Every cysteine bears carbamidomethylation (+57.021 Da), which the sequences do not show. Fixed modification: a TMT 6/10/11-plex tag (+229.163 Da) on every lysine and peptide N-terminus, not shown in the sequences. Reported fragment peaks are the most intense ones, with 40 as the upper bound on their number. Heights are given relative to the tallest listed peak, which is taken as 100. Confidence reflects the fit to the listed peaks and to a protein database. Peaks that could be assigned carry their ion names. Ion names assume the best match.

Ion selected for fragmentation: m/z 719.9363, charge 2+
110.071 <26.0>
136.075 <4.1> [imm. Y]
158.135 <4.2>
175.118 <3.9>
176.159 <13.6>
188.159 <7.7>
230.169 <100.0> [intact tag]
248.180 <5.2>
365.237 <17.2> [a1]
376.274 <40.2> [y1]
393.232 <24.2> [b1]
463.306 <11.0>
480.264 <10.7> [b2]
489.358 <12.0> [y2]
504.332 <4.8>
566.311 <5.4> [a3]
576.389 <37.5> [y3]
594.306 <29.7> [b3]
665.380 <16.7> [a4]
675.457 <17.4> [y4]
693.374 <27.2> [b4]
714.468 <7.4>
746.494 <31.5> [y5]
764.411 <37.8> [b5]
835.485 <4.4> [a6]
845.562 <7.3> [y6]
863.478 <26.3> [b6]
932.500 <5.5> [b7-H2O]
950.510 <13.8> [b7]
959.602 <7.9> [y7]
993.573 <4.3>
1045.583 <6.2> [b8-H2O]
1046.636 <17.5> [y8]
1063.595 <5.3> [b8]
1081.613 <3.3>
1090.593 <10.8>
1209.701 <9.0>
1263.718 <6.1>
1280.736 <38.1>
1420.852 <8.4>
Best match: YSNVAVSLK, probability 99%
PTMs: only the fixed ones
Theoretical neutral mass: 1437.8597 Da
Precursor error: -1.2 ppm
Share of listed intensity explained: 76%
Cleavages seen: 8 of 8
Source protein: Hemicentin-1-like von Willebrand factor A domain-containing protein (NEMVEDRAFT_v1g207416, A7S664)
Residues: 999-1007

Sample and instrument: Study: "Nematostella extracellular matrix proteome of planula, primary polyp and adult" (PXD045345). The origin of the sample is Nematostella vectensis. Experimental condition: material: decellularized mesoglea (extracellular matrix). Digest: trypsin. MS used: Q Exactive.